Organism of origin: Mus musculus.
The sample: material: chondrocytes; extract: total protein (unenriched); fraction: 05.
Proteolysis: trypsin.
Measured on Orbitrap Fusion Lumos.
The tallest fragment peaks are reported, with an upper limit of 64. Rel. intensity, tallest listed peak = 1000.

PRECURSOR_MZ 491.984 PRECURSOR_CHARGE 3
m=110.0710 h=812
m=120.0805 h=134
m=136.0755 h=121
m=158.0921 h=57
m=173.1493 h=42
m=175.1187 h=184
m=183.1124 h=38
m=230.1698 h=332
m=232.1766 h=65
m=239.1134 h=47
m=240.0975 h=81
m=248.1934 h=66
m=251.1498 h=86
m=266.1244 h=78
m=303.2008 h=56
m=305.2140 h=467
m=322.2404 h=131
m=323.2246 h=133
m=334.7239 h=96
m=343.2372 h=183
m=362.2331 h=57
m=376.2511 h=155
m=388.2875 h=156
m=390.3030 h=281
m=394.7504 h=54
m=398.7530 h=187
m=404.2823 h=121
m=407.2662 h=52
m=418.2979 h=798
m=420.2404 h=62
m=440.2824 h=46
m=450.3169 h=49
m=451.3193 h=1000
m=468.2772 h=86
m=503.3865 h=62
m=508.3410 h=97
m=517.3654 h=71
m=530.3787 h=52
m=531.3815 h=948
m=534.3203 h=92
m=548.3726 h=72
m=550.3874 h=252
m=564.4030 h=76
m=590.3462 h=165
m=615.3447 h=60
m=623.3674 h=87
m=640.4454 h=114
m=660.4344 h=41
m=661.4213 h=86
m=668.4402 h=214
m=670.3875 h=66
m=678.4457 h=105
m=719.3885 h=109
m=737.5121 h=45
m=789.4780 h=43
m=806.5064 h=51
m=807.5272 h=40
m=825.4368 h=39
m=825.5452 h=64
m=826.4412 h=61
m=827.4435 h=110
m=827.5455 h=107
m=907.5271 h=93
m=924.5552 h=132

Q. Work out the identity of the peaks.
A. y1 +K[TMTpro] 451.3193, y2 +V 550.3874, y3 +Q 678.4457, y4 +Q 806.5064, b1 +[TMTpro]-I 418.2979, b2 +L 531.3815, b3 +H 668.4402, b3^2 334.7239, b4^2 +Q 398.7530, b5 +Q 924.5552, y3-18 660.4344, y3-17 661.4213, y4-17 789.4780, b5-17 907.5271, a1 390.3030, a2 503.3865, a3 640.4454, int(LH) 251.1498, int(HQ) 266.1244, imm H 110.0710, tag ion 305.2140

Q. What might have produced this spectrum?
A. [TMTpro]-ILHQQVK[TMTpro] (confidence 0.99)

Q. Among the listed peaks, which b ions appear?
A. b1, b2, b3, b4 and b5.

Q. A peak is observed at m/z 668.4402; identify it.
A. The signal at m/z 668.4402 is annotated b3: the first 3 residues (ILH), charge 1+.

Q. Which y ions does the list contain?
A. y1, y2, y3 and y4.